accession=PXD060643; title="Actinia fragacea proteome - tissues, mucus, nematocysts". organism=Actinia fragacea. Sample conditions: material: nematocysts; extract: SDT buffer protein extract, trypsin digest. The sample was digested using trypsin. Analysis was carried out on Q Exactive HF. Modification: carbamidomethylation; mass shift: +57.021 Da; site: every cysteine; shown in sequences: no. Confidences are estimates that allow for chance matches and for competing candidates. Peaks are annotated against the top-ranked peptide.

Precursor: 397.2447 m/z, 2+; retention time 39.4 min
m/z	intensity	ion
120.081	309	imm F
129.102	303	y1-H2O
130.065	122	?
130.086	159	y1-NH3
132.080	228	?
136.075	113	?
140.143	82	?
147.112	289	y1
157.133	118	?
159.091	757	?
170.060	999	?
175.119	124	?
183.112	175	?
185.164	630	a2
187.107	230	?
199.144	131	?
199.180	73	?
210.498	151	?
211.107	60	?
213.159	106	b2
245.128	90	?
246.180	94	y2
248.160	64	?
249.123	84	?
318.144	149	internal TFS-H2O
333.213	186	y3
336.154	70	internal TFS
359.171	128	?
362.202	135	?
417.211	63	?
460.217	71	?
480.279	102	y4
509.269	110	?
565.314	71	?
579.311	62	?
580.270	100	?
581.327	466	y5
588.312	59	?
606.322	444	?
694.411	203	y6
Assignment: VLTFSVK
Match confidence: 99%
Other candidates: none in contention
Mods: none | Error: +0.4 ppm | Order not shown by the fragments: none